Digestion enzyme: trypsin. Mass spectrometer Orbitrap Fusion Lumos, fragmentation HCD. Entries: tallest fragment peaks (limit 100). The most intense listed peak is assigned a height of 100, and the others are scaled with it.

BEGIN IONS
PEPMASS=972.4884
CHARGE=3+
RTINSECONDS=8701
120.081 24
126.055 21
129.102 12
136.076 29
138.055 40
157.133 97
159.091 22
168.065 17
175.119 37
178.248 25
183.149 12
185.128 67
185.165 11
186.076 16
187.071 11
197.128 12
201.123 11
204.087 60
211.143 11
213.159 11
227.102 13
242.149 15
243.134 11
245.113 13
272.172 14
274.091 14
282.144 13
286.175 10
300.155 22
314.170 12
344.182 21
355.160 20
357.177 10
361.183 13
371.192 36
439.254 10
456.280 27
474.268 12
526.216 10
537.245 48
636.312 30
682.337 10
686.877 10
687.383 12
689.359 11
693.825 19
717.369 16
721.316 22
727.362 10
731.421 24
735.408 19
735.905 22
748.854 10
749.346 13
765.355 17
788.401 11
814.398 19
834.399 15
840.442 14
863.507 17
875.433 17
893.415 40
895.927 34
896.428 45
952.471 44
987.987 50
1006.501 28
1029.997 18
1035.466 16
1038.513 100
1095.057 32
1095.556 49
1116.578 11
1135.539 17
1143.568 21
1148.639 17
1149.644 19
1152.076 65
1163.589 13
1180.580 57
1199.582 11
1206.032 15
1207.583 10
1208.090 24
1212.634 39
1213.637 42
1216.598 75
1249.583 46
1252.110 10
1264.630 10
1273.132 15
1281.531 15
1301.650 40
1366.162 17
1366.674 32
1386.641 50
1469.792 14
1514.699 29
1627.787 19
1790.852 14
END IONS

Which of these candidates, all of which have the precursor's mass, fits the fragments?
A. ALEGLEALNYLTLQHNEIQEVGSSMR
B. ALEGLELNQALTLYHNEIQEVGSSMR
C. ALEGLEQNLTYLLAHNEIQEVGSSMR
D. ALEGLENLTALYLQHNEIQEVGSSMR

Pick D, ALEGLENLTALYLQHNEIQEVGSSMR.

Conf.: secure, 99%
Peak labels:
136.076  Y immonium
157.133  a2
175.119  y1
185.128  b2
187.071  int. EG
242.149  int. LQ
243.134  int. LE
282.144  int. LEG-H2O
286.175  a3
300.155  int. LEG
314.170  b3
357.177  int. LEN
371.192  b4
537.245  y5
636.312  y6
693.825  y12++
727.362  b7
748.854  y13-H2O++
749.346  y13-NH3++
765.355  y7
814.398  y14++
840.442  b8
893.415  y8
895.927  y15++
896.428  y15++ isotope
952.471  y16++
987.987  y17++
1006.501  y9
1029.997  y18-NH3++
1038.513  y18++
1095.057  y19++
1095.556  y19++ isotope
1135.539  y10
1143.568  y20-NH3++
1152.076  y20++
1207.583  y21-H2O++
1208.090  y21-NH3++
1216.598  y21++
1249.583  y11
1264.630  y22-NH3++
1273.132  y22++
1301.650  y23++
1366.162  y24++
1366.674  y24++ isotope
1386.641  y12
1514.699  y13
1627.787  y14
1790.852  y15